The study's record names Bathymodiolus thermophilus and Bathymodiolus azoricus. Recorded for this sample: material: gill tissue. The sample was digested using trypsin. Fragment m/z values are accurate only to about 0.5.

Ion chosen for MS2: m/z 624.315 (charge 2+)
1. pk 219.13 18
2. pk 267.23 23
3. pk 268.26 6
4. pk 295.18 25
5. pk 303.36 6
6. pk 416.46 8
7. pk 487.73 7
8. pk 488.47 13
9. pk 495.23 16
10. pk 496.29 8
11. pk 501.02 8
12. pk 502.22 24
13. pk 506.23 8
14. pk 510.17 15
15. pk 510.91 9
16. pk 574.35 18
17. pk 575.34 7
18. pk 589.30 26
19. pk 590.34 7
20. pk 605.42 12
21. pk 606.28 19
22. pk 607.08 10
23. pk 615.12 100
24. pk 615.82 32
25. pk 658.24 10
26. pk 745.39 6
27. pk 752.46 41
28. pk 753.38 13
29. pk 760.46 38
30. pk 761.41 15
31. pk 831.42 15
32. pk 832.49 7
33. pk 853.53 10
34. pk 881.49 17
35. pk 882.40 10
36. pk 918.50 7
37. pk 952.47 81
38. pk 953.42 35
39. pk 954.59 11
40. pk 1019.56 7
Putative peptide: LDTSAGESAIQR (99%)
Molecular formula: C50H86N16O21; Theoretical neutral mass: 1246.6153 Da; Explained intensity: 30%; Stretches of unproven order: L1-D2, G6-E7, A9-I10, Q11-R12
Fragment ions:
303.36,y2
488.47,b5
574.35,y5
575.34,y5 isotope
615.12,p-H2O²⁺
760.46,y7
761.41,b8
831.42,y8
918.50,y9
1019.56,y10